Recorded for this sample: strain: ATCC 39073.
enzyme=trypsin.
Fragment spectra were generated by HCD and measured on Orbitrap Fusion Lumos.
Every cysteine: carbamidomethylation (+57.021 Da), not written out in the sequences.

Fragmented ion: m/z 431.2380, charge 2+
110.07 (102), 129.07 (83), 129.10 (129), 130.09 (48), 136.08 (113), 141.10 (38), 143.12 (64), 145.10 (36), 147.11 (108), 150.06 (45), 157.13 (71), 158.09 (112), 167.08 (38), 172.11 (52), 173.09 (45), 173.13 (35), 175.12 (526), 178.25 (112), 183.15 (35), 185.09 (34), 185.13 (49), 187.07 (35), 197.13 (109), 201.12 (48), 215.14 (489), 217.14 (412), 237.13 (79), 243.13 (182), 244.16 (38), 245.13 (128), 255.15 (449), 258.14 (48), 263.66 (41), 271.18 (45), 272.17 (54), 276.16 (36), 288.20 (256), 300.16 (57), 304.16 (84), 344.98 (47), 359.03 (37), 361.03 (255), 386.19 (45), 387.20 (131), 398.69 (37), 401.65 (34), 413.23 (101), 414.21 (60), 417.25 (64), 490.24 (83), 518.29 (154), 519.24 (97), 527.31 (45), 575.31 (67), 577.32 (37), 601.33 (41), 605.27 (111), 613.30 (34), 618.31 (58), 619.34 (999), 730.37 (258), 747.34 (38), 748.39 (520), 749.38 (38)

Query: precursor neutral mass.
860.461 Da = 2 × (m/z − 1.00728).

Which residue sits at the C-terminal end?
Arginine (R)

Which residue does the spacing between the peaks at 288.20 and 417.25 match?
The observed gap, 129.05, agrees with the residue mass of glutamate (E), 129.04.

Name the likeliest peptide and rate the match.
IETTELR [99%]

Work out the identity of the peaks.
619.34  y5
175.12  y1
748.39  y6
215.14  a2
730.37  y6-H2O
288.20  y2
243.13  b2
518.29  y4
158.09  y1-NH3
417.25  y3
271.18  y2-NH3
601.33  y5-H2O

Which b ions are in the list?
b2.

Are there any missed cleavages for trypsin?
None.

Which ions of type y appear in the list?
y1, y2, y3, y4, y5 and y6.

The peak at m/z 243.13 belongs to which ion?
That's b2 at m/z 243.13, in other words the first 2 residues (IE), charge 1+.